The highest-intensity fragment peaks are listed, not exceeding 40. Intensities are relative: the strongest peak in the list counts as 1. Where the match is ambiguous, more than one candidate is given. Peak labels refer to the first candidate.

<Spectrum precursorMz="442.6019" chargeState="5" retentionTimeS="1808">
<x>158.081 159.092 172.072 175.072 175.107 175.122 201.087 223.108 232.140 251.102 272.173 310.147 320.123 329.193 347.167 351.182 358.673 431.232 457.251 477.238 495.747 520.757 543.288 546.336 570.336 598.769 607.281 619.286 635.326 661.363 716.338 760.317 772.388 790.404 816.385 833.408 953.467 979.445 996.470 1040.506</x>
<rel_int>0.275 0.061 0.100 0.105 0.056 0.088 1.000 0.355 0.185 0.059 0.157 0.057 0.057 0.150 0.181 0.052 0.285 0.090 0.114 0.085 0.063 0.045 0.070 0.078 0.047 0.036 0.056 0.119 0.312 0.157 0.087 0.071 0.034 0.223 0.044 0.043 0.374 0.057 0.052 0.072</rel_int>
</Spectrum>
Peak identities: y2 (232.140) | y3 (347.167) | y5 (543.288) | b13^2 (760.317) | immonium W (159.092)
Proposed sequence: ASWNHGEERGHEEFPVDGR
Match confidence: probable, 90%
Lower-ranked matches: -
PTMs: none | Matched intensity: 10% | Protein match: YLP motif-containing protein 1 (Ylpm1, D3YWX2) | Location: 1186-1204 | Taxon: Mus musculus | Observed mass: 2207.973 Da | Order taken from the database: A1-E13, P15-V16, G18-R19

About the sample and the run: organism=Mus musculus. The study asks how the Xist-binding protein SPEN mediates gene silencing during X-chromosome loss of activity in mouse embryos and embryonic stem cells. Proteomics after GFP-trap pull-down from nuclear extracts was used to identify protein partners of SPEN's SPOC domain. Experimental condition: material: nuclear extract; extract: GFP-trap immunoprecipitate. Peptides were generated by digestion with trypsin. Tandem mass spectra were obtained on Q Exactive HF-X by means of HCD fragmentation.